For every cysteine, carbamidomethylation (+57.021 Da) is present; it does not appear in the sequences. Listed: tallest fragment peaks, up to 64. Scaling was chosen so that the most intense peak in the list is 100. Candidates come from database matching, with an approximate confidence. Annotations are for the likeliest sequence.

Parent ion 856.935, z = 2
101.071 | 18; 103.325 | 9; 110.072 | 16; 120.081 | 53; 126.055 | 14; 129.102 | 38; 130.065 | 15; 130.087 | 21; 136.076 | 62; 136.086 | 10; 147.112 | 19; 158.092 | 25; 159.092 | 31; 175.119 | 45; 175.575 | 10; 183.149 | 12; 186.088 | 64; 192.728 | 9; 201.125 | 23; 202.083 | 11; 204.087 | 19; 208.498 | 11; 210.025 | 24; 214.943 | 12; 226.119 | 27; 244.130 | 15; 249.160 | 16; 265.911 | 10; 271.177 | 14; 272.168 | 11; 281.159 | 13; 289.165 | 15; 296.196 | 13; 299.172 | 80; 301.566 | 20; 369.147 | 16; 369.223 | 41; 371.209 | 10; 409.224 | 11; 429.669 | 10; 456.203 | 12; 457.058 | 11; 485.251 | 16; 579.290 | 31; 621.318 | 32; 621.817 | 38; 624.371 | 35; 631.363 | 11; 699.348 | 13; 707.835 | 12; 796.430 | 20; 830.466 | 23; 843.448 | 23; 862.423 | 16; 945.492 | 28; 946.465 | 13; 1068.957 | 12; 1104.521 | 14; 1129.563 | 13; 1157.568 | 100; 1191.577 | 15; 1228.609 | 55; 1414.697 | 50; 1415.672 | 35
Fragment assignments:
120.081  F immonium
158.092  a2
159.092  W immonium
175.119  y1
186.088  b2
244.130  int. DK
271.177  a3
272.168  y2
281.159  b3-H2O
299.172  b3
369.223  y3
371.209  int. AIW
485.251  b4
579.290  y9++
830.466  y6
945.492  y7
1157.568  y9
1228.609  y10
1414.697  y11
Putative peptide: NAIWAPDDKFWPPR (0.99)
Formula: C82H113N21O20
Theoretical neutral mass: 1711.8471 Da
Backbone bonds with an ion: 9 of 13
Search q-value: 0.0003
Source protein: Apple domain-containing protein (DPMN_082528, A0A9D4BA84)
Residues: 247-260
Observed mass: 1711.855 Da
Stretches of unproven order: N1-A2, P6-D7, K9-W11

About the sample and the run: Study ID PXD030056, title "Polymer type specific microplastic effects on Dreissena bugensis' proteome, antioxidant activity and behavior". Biological source: Dreissena rostriformis bugensis. Conditions of this sample: material: digestive gland. Proteins were proteolysed with trypsin. Recorded on Q Exactive HF-X.